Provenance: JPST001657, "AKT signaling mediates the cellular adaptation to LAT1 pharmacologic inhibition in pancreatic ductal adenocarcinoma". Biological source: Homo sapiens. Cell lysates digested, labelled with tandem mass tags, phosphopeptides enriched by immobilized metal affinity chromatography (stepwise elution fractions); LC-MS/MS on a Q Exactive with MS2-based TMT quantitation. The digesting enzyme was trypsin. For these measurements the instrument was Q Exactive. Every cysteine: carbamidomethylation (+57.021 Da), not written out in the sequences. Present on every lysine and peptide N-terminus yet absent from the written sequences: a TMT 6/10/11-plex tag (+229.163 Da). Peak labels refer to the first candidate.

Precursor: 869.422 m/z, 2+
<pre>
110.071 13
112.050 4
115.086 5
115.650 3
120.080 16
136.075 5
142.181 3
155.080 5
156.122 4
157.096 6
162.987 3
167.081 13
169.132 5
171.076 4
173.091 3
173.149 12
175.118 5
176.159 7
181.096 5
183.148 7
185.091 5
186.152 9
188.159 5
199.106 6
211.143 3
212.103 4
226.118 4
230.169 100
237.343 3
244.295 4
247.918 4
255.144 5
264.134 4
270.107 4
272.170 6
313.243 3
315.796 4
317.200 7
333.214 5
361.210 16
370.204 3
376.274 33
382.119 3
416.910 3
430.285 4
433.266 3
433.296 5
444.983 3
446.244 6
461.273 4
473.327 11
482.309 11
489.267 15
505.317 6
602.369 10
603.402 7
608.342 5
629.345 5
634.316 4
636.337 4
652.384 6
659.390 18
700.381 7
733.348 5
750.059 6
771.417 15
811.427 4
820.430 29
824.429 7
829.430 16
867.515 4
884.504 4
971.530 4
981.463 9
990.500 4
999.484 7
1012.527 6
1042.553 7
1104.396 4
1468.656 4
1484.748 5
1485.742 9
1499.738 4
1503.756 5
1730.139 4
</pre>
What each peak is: 376.274: y1 | 505.317: y2 | 602.369: y3 | 659.390: y4 | 361.210: b1 | 489.267: b2 | 636.337: b3 | 981.463: b6-H3PO4 | 333.214: a1 | 461.273: a2 | 608.342: a3 | 820.430: p-H3PO4^2 | 120.080: immonium F | 230.169: cleaved tag
Sequence: MQFS[Phospho]FEGPEK (prob. 99%)
Intensity explained: 40% | Bond coverage: 7 of 9 | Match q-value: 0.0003 | From protein: IQ motif and SEC7 domain-containing protein 1 (IQSEC1, Q6DN90)